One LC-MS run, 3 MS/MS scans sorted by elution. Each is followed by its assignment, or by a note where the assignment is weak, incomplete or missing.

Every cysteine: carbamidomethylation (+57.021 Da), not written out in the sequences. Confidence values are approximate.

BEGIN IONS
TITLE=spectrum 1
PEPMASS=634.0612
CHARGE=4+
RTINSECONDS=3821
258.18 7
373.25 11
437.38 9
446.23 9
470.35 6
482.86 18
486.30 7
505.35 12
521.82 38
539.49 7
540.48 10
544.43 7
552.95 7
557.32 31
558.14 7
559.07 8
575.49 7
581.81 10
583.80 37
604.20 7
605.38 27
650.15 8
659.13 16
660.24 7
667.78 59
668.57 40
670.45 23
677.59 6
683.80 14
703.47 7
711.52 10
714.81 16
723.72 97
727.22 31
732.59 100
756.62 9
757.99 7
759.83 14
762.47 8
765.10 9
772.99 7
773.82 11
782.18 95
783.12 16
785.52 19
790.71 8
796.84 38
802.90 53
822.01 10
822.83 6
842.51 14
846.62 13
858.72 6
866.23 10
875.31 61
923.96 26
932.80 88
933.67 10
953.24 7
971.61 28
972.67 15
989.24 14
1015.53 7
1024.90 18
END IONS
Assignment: unassigned

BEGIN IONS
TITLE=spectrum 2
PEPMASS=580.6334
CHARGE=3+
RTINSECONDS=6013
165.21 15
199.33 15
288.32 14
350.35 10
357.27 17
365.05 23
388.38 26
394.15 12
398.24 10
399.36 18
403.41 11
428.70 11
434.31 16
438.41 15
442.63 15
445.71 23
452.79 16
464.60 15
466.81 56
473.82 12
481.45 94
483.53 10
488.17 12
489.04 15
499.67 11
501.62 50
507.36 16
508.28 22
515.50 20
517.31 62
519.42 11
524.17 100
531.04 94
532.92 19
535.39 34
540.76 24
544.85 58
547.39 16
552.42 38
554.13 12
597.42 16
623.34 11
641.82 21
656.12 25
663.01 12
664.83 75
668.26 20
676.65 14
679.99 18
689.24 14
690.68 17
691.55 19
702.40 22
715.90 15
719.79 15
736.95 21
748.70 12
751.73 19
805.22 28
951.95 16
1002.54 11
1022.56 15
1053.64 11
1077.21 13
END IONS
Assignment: not identified

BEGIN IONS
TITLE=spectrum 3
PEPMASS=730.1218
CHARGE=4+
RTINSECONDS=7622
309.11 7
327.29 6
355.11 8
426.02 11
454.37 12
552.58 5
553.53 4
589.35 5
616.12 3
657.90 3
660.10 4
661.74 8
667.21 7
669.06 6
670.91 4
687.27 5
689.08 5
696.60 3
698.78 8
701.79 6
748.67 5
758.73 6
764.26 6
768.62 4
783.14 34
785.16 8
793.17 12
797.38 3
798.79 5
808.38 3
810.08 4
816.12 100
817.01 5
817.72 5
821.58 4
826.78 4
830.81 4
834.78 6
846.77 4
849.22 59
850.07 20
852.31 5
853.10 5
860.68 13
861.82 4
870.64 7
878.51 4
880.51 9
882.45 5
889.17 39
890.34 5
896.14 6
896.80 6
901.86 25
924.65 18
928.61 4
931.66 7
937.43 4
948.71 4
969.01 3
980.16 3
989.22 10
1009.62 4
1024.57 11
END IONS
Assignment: EGSVVVDLAAEAGGNFETTKPGELYVHK (confidence 90%)
Modifications: none
Formula: C129H201N33O44
Calculated mass: 2916.4505 Da
Mass error: +2.6 ppm
Matched intensity: 45%
Protein: NAD(P) transhydrogenase, mitochondrial (NNT, P11024)
Peak identities:
860.68  y15++
889.17  y16++
989.22  y18++
1024.57  y19++
783.14  y22+++
816.12  y23+++
849.22  y24+++
454.37  b5-H2O+

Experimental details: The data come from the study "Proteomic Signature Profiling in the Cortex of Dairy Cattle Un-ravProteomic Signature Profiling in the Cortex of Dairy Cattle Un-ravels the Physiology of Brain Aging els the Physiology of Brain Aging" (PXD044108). Biological source: Bos taurus. The sample: material: brain cortex; health: healthy; treatment: adult (7-12 years). Proteins were digested with trypsin. The measurements used LTQ Orbitrap as the mass spectrometer and CID for fragmentation. Fragments were measured at unit resolution, so match them within 0.5 m/z.